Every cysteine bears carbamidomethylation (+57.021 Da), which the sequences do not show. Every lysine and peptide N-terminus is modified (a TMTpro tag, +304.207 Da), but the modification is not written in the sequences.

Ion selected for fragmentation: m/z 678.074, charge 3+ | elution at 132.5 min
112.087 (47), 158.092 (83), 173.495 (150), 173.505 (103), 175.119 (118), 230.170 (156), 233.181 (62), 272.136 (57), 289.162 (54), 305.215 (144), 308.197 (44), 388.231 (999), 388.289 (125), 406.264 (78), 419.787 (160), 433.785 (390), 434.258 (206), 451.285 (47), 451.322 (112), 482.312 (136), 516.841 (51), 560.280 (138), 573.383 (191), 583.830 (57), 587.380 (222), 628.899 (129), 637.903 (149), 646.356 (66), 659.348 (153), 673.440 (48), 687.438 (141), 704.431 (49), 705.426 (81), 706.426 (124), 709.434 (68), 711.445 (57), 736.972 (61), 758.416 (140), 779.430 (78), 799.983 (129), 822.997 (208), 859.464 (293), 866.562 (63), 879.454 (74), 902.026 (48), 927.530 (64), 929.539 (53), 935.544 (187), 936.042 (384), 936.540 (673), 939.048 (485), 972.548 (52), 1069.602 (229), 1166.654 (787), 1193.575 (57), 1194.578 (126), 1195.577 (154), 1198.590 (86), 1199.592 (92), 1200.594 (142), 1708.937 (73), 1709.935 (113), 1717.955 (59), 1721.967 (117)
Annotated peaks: immonium R-NH3 = 112.09, y1-NH3 = 158.09, y1 = 175.12, y3-NH3 = 272.14, y3 = 289.16, tag ion = 305.22, int(PPI) = 308.20, y4 = 388.23, a1 = 406.26, b2 2+ = 433.79, b1 = 434.26, b3 2+ = 482.31, y6 = 560.28, y12 2+ = 583.83, b5 2+ = 587.38, b6-H2O 2+ = 628.90, b6 2+ = 637.90, y7 = 659.35, b7 2+ = 687.44, b8 2+ = 736.97, y8 = 758.42, y13 2+ = 799.98, b10 2+ = 823.00, y9 = 859.46, b2 = 866.56, y10 = 972.55, y11 = 1069.60, y12 = 1166.65
Ranking:
#1 EKPPITVVGDVGGR (99%)
Monoisotopic mass: 2031.1974 Da | Share of listed intensity explained: 53% | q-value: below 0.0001 | Order not fixed by the main ion series: G9-D10

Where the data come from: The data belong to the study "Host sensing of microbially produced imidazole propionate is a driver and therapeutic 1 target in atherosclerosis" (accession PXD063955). Organism: Mus musculus. Digestion of the proteins employed trypsin. These are HCD spectra acquired on Orbitrap Fusion.